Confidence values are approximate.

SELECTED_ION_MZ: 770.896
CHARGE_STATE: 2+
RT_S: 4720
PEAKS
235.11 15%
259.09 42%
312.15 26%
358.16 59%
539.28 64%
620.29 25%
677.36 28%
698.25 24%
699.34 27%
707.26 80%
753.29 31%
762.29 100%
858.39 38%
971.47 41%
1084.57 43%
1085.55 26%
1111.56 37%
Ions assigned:
y(6) 620.29
y(8) 858.39
y(9) 971.47
y(10) 1084.57
b(2) 259.09
b(3) 358.16
Sequence: EEVVLLTHGDSVDK
Match confidence: 90%
Modified residues: none | Molecular formula: C66H109N17O25 | Bonds covered: 6 of 13 | Neutral mass: 1539.777 Da

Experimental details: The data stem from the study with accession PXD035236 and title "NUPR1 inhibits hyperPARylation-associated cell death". Source organism: Homo sapiens. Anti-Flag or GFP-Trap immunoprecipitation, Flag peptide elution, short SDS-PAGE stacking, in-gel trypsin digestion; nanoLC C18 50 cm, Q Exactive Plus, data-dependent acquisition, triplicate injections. Conditions of this sample: strain: MiaPaCa-2; material: cell lysate immunoprecipitate; treatment: control (complete DMEM); time: 24 h; extract: anti-GFP immunoprecipitation (GFP-Trap). Proteins were subjected to digestion with trypsin. Spectra were recorded on Q Exactive Plus using HCD fragmentation.